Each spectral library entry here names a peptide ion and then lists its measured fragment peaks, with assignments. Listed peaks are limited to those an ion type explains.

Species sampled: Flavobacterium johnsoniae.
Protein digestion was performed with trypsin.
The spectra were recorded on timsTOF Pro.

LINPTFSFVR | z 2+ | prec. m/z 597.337
mz 274.1869 intensity 33 "y2" / mz 341.2160 intensity 83 "b3" /
mz 418.2223 intensity 24 "y7-H2O++" / mz 427.2319 intensity 78 "y7++" /
mz 508.2877 intensity 101 "y4" / mz 655.3522 intensity 124 "y5" /
mz 756.3994 intensity 173 "y6" / mz 853.4564 intensity 1000 "y7" /
mz 949.4874 intensity 112 "y8-H2O" / mz 950.4728 intensity 107 "y8-NH3" /
mz 967.5000 intensity 708 "y8" / mz 1080.5880 intensity 54 "y9"
ID confidence: almost certain, 99%